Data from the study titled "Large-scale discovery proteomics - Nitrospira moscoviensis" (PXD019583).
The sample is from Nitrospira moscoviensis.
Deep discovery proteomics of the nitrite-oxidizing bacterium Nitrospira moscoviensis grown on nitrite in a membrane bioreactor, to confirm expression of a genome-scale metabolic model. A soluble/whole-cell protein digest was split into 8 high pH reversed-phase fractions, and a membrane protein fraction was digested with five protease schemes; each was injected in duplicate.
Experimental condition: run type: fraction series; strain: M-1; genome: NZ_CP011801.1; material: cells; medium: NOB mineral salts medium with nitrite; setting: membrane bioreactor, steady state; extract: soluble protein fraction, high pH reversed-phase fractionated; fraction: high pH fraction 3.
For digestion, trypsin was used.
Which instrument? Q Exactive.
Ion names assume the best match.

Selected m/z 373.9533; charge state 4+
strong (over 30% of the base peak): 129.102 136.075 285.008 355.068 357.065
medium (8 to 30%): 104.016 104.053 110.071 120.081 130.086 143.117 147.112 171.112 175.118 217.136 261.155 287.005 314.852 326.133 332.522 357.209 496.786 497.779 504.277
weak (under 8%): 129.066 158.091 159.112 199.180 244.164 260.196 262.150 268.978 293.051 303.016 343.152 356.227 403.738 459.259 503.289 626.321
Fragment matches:
110.071 → imm H
143.117 → a2
158.091 → y1-NH3
171.112 → b2
175.118 → y1
403.738 → y7 2+
496.786 → y9 2+
626.321 → y12 2+
Rank 1: AVAGSDSVGRPHIAR (good, 90%)
Modified residues: none | Formula: C62H105N23O20 | Monoisotopic mass: 1491.7906 Da | Error: -4.4 ppm | Matched intensity: 17% | Bonds covered: 5 of 14 | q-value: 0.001 | Species: Nitrospira moscoviensis | Precursor neutral mass: 1491.784 Da | Stretches of unproven order: A1-V2, G4-D6, S7-V8, G9-A14